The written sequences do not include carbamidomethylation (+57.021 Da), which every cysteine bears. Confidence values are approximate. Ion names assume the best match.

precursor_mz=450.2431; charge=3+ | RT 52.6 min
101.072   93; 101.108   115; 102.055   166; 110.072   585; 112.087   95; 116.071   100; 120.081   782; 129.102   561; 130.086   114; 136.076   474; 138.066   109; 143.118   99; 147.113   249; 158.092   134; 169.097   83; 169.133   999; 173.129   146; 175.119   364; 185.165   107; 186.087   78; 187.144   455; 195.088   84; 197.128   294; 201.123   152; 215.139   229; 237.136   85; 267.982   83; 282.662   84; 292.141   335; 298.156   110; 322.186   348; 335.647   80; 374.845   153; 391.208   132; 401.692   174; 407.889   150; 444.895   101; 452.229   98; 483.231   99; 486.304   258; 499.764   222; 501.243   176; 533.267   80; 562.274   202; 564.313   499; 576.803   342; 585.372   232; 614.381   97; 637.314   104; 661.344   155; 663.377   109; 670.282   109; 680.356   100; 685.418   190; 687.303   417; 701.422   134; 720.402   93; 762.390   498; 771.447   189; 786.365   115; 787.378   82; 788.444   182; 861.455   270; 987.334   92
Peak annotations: a2 (169.13) | imm H (110.07) | y6 (762.39) | y1 (175.12) | y10^2 (576.80) | int PGH (292.14) | b2 (197.13) | y7 (861.46) | y8^2 (499.76) | y4 (562.27) | y5 (661.34) | y1-NH3 (158.09) | int VPGH (391.21) | imm R-NH3 (112.09)
Call: PVPGHVTVNICR
Chance of being right: 99%
Modifications: only the fixed ones | Monoisotopic mass: 1347.7081 Da | Backbone bonds with an ion: 7 of 11 | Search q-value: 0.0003 | Protein: Alpha-2-macroglobulin-P (A2m, Q6GQT1) | Position in protein: 265-276 | Order not shown by the fragments: P1-V2, P3-G4, N9-C11

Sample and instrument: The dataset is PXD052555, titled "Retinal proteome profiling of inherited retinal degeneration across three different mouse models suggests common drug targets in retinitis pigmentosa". Species: Mus musculus. Conditions of this sample: material: retina; genotype: Pde6b rd10 homozygous; health: retinitis pigmentosa model; time: postnatal day 38; setting: dark rearing to postnatal day 28, then cyclic light rearing for 9 days; sex: female. Cleavage enzyme: trypsin. Setup: Q Exactive, HCD.